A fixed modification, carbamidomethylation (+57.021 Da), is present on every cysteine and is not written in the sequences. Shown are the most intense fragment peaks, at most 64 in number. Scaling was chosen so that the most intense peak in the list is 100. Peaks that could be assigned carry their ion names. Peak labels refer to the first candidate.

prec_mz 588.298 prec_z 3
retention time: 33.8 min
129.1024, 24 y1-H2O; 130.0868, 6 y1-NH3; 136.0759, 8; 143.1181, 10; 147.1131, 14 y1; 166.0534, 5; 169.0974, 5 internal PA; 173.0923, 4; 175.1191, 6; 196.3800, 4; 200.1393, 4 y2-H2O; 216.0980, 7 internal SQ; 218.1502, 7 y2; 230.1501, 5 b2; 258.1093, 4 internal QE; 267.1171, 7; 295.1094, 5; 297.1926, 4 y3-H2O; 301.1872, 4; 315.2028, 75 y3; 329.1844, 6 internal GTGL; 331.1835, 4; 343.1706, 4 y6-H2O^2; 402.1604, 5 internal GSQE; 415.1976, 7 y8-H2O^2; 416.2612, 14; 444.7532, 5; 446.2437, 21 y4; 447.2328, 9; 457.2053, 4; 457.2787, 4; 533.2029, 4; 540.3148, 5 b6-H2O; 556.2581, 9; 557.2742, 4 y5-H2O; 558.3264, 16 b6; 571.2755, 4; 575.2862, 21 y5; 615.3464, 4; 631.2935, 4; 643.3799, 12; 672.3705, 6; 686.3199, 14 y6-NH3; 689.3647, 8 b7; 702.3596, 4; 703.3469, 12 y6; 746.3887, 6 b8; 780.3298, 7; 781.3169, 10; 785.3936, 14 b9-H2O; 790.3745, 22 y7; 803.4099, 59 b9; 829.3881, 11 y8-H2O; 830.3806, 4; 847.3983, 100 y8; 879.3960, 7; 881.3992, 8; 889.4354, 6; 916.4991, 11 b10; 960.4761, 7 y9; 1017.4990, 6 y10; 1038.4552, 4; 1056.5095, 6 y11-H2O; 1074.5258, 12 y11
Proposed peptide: TKGTGLMGGIGSQEMPAK
Confidence: 0.99
Competing matches: none
Mods: none
Elemental formula: C73H127N21O25S2
Monoisotopic mass: 1761.8753 Da
Explained intensity: 74%
Bonds covered: 13 of 17
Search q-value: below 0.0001
Protein match: Attractin/MKLN-like beta-propeller domain-containing protein (SMACR_08932, A0A8S8ZS68)
Organism: Sordaria macrospora
Neutral mass: 1761.872 Da
Order taken from the database: T1-K2, G3-L6

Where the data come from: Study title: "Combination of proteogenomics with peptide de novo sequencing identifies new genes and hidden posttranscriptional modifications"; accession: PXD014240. Species of origin: Sordaria macrospora. The sample: strain: R19027 (wild type); genotype: wild type; genome: PRJNA391581; material: mycelium; time: 7 days; medium: BMM liquid medium; method: trypsin digestion, pH 8. Proteins were subjected to digestion with trypsin.